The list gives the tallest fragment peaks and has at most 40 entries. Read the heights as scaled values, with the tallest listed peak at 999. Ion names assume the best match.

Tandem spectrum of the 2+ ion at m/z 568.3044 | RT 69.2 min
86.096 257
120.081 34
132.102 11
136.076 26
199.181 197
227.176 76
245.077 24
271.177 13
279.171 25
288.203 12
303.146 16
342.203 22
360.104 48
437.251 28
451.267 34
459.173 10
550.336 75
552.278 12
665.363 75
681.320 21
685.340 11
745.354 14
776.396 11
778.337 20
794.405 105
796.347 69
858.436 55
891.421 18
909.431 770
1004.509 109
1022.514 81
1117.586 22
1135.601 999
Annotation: 132.102 (y1 +L), 288.203 (y2 +R), 451.267 (y3 +Y), 550.336 (y4 +V), 665.363 (y5 +D), 794.405 (y6 +E), 909.431 (y7 +D), 1022.514 (y8 +I), 227.176 (b2 +LI), 342.203 (b3 +D), 685.340 (b6 +EDV), 1004.509 (b8 +YR), 271.177 (y2-NH3), 776.396 (y6-H2O), 891.421 (y7-H2O), 199.181 (a2), 1135.601 (prec), 245.077 (internal-DE), 360.104 (internal-DED), 459.173 (internal-DEDV), 86.096 (L/I immonium), 136.076 (Y immonium)
Leading candidate: LIDEDVYRL - 99%
Modifications: none; Error: +1.9 ppm; Intensity explained: 90%; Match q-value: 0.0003; Measured neutral mass: 1134.594 Da

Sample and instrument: The biological material was derived from Homo sapiens. Conditions of this sample: run type: fraction series; strain: SK-N-MC expressing HLA-A*02:01; material: cells; health: Ewing sarcoma; treatment: untreated; extract: HLA class I peptides (bb7.2 immunoprecipitation); fraction: 3. Prep note: protease digestion skipped. Note that the instrument was Orbitrap Fusion.